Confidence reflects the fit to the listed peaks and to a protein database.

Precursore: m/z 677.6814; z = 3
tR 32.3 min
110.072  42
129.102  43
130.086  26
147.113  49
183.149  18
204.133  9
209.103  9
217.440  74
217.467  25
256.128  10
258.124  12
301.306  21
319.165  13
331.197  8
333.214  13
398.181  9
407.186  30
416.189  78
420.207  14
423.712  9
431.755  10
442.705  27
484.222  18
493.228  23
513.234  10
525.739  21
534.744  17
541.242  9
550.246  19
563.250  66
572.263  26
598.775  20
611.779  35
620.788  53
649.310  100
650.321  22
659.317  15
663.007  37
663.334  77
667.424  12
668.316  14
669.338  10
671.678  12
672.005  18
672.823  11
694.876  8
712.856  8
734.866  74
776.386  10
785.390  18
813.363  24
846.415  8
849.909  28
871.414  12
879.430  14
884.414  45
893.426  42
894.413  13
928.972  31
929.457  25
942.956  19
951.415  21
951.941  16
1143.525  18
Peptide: TASRWRQTPTPADTESVK (90%)
Modified residues: none; Calculated monoisotopic mass: 2030.0181 Da; Matched intensity: 27%; Bonds covered: 6 of 17; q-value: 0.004; From protein: Dystonin (Dst, Q91ZU6); Species: Mus musculus; Order not shown by the fragments: T1-T10, P11-D13
Peak annotations: 129.10 y1-18, 130.09 y1-17, 147.11 y1, 333.21 y3, 423.71 y8(2+), 671.68 prec-18(3+), 672.01 prec-17(3+), 734.87 b13(2+), 776.39 b14-18(2+), 785.39 b14(2+), 846.42 y8, 849.91 b15(2+), 884.41 b16-18(2+), 893.43 b16(2+), 929.46 y9-18, 942.96 b17(2+)

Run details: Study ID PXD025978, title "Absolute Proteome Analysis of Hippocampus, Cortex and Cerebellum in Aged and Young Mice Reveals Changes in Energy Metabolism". The biological source of the sample is Mus musculus. Conditions of this sample: strain: C57BL/10J; extract: SDS lysate, MED FASP LysC and trypsin digest. For digestion, trypsin was used. Acquisition details: instrument Q Exactive HF, fragmentation HCD.